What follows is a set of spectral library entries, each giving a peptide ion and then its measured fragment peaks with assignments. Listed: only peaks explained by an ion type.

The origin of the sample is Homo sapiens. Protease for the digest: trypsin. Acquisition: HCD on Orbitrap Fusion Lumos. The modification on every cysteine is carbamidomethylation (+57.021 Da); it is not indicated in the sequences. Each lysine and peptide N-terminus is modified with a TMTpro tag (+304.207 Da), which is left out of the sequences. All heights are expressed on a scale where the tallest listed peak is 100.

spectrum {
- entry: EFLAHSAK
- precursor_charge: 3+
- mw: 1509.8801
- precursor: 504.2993
n,mass,rel_int,ion
1,765.445,100,b4
2,609.388,79,y3
3,694.409,73,b3
4,581.325,59,b2
5,522.356,42,y2
6,451.320,38,y1
7,434.257,25,b1
8,373.727,17,y4^2+
9,364.722,17,y4-H2O^2+
10,746.447,15,y4
11,498.296,13,prec-H2O^3+
12,666.414,11,a3
13,305.214,11,intact tag
14,737.451,11,a4
15,495.272,9,b6^2+
16,486.266,8,b6-H2O^2+
17,451.756,8,b5^2+
18,553.330,7,a2
19,817.484,7,y5
20,225.098,7,internal-HS
21,209.103,6,internal-AH
22,591.378,5,y3-H2O
23,728.437,5,y4-H2O
}
Confidence in the match: 99%

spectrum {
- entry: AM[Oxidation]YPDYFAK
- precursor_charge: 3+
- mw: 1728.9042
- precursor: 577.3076
n,mass,rel_int,ion
1,522.357,100,y2
2,136.075,95,imm(Y)
3,451.320,93,y1
4,686.349,86,b3
5,523.286,72,b2
6,898.429,66,b5
7,213.086,50,internal-PD
8,669.425,42,y3
9,120.080,41,imm(F)
10,376.251,31,b1
11,834.431,25,b5-CH4SO
12,658.354,24,a3
13,376.150,20,internal-YPD
14,622.351,17,b3-CH4SO
15,459.288,16,b2-CH4SO
16,1061.491,16,b6
17,305.214,15,intact tag
18,832.488,9,y4
19,947.514,7,y5
20,1033.496,6,a6
21,185.092,6,internal-PD-CO
22,997.493,5,b6-CH4SO
}
Confidence in the match: 99%

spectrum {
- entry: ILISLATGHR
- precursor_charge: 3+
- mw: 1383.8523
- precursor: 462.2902
n,mass,rel_int,ion
1,531.382,100,b2
2,418.298,69,b1
3,541.283,63,y5
4,741.398,49,y7
5,470.246,36,y4
6,713.487,29,b4-H2O
7,731.497,29,b4
8,644.466,26,b3
9,654.367,19,y6
10,175.119,18,y1
11,369.199,15,y3
12,173.128,13,internal-IS-CO
13,390.303,12,a1
14,523.272,7,y5-H2O
15,305.214,7,intact tag
16,723.388,6,y7-H2O
17,201.123,6,internal-IS
18,854.482,5,y8
19,524.256,5,y5-NH3
20,235.627,4,y4^2+
21,295.151,4,y2-NH3
22,352.172,4,y3-NH3
23,453.220,4,y4-NH3
24,724.373,4,y7-NH3
25,503.387,4,a2
26,312.177,4,y2
27,183.112,3,internal-IS-H2O
28,271.145,3,y5^2+
29,195.087,3,internal-GH
}
Confidence in the match: 99%

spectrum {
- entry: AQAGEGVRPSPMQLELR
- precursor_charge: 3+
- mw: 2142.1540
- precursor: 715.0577
n,mass,rel_int,ion
1,1070.561,100,y9
2,288.202,71,y2
3,175.119,51,y1
4,691.880,44,y12^2+
5,807.421,30,b13^2+
6,928.484,25,b15^2+
7,886.478,23,y7
8,743.392,20,b12^2+
9,1209.634,16,y10-NH3
10,1365.726,16,y12-NH3
11,1551.786,15,y14-NH3
12,818.430,14,b6
13,376.251,13,b1
14,1622.825,13,y15-NH3
15,884.461,12,y16^2+
16,761.410,12,b5
17,305.214,11,intact tag
18,919.977,11,b15-NH3^2+
19,504.309,11,b2
20,537.303,10,b8^2+
21,629.345,9,b10^2+
22,271.176,9,y2-NH3
23,158.092,9,y1-NH3
}
Confidence in the match: 99%

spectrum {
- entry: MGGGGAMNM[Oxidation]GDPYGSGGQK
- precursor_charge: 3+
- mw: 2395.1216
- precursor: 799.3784
n,mass,rel_int,ion
1,735.376,100,b6
2,233.128,66,internal-PY-CO
3,837.471,62,y6
4,664.339,57,b5
5,451.319,55,y1
6,866.415,44,b7
7,693.419,36,y4
8,980.456,32,b8
9,707.381,32,a6
10,436.255,30,b1
11,1097.584,29,y8
12,1235.539,28,b11-CH4SO
13,636.398,25,y3
14,305.214,22,intact tag
15,780.451,20,y5
16,261.123,17,internal-PY
17,607.317,17,b4
18,1299.537,14,b11
19,262.085,14,internal-NM[Oxidation]
20,136.075,14,imm(Y)
21,579.377,14,y2
22,320.090,12,internal-M[Oxidation]GD
23,549.298,12,y8^2+
24,819.461,12,y6-H2O
25,1000.534,11,y7
26,434.133,10,internal-NM[Oxidation]GD
27,318.144,10,internal-PYG
28,493.275,10,b2
29,205.064,9,internal-M[Oxidation]G
}
Confidence in the match: 99%